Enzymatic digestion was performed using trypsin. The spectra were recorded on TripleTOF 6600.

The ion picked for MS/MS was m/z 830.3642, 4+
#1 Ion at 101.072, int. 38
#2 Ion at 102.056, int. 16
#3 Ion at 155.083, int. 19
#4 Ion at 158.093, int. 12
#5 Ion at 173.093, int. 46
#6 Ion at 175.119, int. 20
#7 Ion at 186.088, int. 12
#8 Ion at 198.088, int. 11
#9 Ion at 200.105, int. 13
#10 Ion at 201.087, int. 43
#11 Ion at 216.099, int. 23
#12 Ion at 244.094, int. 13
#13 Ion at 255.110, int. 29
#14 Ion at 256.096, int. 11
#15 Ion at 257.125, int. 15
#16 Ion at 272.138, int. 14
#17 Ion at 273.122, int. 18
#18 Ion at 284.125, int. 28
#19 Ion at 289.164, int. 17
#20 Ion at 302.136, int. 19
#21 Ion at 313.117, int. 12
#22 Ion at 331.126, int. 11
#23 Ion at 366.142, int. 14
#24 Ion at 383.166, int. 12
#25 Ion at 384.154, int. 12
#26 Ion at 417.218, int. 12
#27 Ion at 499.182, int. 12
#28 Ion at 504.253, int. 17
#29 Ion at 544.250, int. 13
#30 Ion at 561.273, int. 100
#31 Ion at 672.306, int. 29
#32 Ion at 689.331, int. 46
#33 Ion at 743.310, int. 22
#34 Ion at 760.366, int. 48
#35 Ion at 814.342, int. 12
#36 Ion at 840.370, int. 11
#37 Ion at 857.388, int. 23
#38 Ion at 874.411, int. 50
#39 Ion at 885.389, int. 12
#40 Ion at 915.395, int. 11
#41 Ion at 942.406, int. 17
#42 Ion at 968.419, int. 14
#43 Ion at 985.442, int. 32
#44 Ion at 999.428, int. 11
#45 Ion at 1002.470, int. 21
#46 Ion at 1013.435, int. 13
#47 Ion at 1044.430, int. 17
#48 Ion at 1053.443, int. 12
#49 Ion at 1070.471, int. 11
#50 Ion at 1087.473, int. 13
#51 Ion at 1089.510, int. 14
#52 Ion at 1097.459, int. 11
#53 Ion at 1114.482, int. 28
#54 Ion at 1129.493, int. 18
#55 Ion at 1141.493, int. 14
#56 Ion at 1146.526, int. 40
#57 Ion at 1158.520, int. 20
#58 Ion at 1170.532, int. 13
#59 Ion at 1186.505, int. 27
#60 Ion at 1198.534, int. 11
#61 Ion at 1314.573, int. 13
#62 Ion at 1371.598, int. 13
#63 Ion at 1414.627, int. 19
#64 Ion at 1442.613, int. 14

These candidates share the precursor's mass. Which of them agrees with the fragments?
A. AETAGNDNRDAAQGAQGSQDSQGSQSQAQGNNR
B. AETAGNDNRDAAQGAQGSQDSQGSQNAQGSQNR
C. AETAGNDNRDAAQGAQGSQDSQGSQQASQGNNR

Option B.

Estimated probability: 99%
Ions assigned: {"101.072": "imm. Q", "102.056": "imm. E", "158.093": "y1-NH3", "173.093": "a2", "175.119": "y1", "186.088": "int(QG)", "198.088": "int(SQ-H2O)", "201.087": "b2", "216.099": "int(SQ)", "244.094": "int(QD)", "257.125": "int(AQG)", "272.138": "y2-NH3", "284.125": "b3-H2O", "289.164": "y2", "302.136": "b3", "331.126": "int(SQD)", "417.218": "y3", "504.253": "y4", "544.250": "y5-NH3", "561.273": "y5", "672.306": "y6-NH3", "689.331": "y6", "760.366": "y7", "814.342": "b17++", "857.388": "y8-NH3", "874.411": "y8", "985.442": "y9-NH3", "1002.470": "y9", "1044.430": "b10", "1089.510": "y10", "1097.459": "b11-H2O", "1129.493": "y11-NH3", "1146.526": "y11", "1158.520": "a12", "1186.505": "b12", "1314.573": "b13", "1371.598": "b14", "1414.627": "a15", "1442.613": "b15"}